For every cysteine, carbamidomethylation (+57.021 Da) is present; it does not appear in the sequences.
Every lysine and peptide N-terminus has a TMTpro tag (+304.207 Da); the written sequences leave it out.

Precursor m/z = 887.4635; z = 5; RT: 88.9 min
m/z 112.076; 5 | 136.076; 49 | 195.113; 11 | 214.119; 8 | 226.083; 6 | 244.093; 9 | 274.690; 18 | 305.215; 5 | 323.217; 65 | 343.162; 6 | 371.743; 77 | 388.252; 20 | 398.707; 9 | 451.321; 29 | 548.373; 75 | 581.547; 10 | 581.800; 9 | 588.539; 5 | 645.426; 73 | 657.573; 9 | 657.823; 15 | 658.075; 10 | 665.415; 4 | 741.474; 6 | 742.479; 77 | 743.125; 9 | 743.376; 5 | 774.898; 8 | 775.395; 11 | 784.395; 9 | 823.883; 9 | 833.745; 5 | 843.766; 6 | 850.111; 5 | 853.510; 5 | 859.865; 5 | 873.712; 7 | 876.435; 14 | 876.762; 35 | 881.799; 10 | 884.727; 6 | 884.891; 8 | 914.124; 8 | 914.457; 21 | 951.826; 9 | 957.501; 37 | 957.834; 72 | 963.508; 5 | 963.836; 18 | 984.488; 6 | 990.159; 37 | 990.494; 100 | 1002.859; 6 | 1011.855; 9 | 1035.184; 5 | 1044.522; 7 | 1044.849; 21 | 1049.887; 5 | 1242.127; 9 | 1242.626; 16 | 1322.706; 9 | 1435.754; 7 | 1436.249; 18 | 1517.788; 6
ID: no reliable match
Neutral mass: 4432.281 Da

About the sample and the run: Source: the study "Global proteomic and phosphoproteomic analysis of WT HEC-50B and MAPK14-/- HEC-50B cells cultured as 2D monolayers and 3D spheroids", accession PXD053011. The material is from Homo sapiens. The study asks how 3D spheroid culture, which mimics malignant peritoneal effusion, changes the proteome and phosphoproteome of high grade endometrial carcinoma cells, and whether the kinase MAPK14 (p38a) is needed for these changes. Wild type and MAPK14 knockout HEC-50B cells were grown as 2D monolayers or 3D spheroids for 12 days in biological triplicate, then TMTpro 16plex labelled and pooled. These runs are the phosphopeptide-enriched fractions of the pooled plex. Sample conditions: strain: HEC-50B; material: cells; time: 12 days culture; extract: phosphopeptides (Fe-NTA enrichment); mixed conditions: wild type and MAPK14 knockout, 2D monolayer and 3D spheroid; fraction: 3. enzyme=trypsin. Precursors were fragmented using HCD; instrument: Orbitrap Exploris 480.